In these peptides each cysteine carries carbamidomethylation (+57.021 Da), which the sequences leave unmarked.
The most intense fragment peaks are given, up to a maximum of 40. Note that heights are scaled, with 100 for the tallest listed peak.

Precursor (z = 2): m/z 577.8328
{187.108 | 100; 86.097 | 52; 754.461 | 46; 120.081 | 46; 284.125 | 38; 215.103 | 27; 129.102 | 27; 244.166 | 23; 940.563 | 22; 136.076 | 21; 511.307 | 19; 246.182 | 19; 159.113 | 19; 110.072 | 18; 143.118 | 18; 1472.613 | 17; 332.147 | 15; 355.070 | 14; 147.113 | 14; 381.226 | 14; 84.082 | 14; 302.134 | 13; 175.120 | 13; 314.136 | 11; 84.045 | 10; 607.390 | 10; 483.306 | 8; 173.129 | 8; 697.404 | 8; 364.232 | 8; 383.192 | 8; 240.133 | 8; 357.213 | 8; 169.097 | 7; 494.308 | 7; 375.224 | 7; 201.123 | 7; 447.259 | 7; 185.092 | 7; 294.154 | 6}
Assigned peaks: {"y_1": 147.113, "y_2": 244.166, "y_3": 381.226, "y_4": 494.308, "y_5": 607.390, "y_6": 754.461, "y_8": 940.563, "b_2": 215.103, "b_3": 302.134, "y_1-H2O": 129.102, "b_3-H2O": 284.125, "b_4-H2O": 383.192, "a_2": 187.108, "internal ILH": 364.232, "internal SVFI": 447.259, "internal FILH": 511.307, "imm. K-NH3": 84.082, "imm. L/I": 86.097, "imm. H": 110.072, "imm. F": 120.081}
Top candidate: DVSVFILHPK [0.99]
Chemical formula: C55H87N13O14
Calculated monoisotopic mass: 1153.6495 Da
Error: +1.3 ppm
Residues whose order the peaks leave open: D1-V2

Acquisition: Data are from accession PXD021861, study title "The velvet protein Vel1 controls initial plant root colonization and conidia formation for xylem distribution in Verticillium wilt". The specimen is from Verticillium dahliae JR2. The sample: strain: JR2; material: mycelium; medium: potato dextrose medium; time: 72 h growth; extract: GFP-Trap affinity pull-down. Proteolytic enzyme: trypsin. Note that the instrument was Q Exactive HF. Fragment m/z values are singly charged equivalents where a charge could be assigned, and as recorded otherwise.